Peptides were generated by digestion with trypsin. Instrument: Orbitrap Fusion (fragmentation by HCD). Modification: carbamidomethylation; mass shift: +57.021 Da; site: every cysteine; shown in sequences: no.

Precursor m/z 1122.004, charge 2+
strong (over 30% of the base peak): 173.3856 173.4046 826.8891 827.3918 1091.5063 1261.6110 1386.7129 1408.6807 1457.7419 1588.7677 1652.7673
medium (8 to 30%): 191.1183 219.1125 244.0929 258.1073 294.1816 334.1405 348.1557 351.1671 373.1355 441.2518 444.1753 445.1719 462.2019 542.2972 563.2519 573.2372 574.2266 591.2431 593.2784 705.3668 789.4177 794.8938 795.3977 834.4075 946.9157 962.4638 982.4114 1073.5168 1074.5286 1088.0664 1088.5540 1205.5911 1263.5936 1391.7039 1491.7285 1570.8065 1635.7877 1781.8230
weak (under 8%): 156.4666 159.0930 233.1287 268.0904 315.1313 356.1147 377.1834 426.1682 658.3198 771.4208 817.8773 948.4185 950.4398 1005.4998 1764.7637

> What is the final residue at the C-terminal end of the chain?
Lysine, i.e. K.

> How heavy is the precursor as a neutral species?
The calculation (m/z − 1.00728) × 2 returns 2241.993 Da.

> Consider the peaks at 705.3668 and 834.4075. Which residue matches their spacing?
It works out to 129.0407, which fits glutamate (E) (residue mass 129.0426).

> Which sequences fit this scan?
FADQEPM(ox)FGIEQEYTFFK (0.99)

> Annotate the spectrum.
191.1183 = a2; 219.1125 = b2; 244.0929 = int DQ; 258.1073 = int QE; 294.1816 = y2; 315.1313 = int ADQ; 334.1405 = b3; 373.1355 = int DQE; 441.2518 = y3; 444.1753 = int ADQE; 445.1719 = b4-NH3; 462.2019 = b4; 542.2972 = y4; 573.2372 = b5-H2O; 591.2431 = b5; 705.3668 = y5; 794.8938 = y13-CH4SO²⁺; 795.3977 = y13-CH4SO²⁺ 13C; 817.8773 = y13-H2O²⁺; 826.8891 = y13²⁺; 827.3918 = y13²⁺ 13C; 834.4075 = y6; 946.9157 = y15-NH3²⁺; 962.4638 = y7; 1091.5063 = y8; 1261.6110 = y10; 1408.6807 = y11; 1491.7285 = y12-CH4SO; 1588.7677 = y13-CH4SO; 1652.7673 = y13; 1781.8230 = y14